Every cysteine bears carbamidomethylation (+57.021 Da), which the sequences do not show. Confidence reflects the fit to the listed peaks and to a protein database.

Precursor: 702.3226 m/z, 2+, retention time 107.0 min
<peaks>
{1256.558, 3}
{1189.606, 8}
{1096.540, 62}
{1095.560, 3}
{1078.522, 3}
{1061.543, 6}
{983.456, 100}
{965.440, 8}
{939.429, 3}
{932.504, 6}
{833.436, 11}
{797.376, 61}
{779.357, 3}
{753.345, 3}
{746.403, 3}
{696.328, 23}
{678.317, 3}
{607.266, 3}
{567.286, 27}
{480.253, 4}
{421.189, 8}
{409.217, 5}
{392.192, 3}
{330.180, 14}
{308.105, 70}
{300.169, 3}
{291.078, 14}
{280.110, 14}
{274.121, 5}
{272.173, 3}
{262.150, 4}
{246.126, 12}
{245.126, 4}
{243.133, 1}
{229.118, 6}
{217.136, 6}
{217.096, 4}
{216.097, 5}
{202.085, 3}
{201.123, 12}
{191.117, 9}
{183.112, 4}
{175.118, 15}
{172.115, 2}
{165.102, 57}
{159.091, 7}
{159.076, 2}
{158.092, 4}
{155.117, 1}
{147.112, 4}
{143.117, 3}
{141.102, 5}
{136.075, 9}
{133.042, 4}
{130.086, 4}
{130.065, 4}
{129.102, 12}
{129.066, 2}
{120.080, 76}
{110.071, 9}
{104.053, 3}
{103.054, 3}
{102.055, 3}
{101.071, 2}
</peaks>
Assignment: FCIWTESAFSR (confidence 99%)
Mods: only the fixed ones
Molecular formula: C64H90N16O18S
Calculated monoisotopic mass: 1402.6340 Da
Mass error: -2.4 ppm
Explained intensity: 69%
Order not fixed by the main ion series: none
Interpreted peaks: imm. E 102.06; imm. F 120.08; imm. C(cam) 133.04; y1-NH3 158.09; int. SA 159.08; imm. W 159.09; y1 175.12; y2-NH3 245.13; int. CI-CO 246.13; y2 262.15; int. IW-CO 272.17; int. CI 274.12; a2 280.11; int. IW 300.17; b2 308.11; y3-NH3 392.19; y3 409.22; b3 421.19; y4 480.25; y5 567.29; b4 607.27; y6-H2O 678.32; y6 696.33; y7 797.38; y8-H2O 965.44; y8 983.46; y9-H2O 1078.52; y9 1096.54; y10 1256.56

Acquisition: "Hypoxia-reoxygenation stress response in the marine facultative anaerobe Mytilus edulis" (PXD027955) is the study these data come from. The sample under study is from Mytilus edulis. Sample conditions: material: digestive gland mitochondria; extract: phosphoprotein enrichment; treatment: hypoxia-reoxygenation (10 min anoxia, 15 min reoxygenation). Protein cleavage by trypsin. MS instrument: Q Exactive.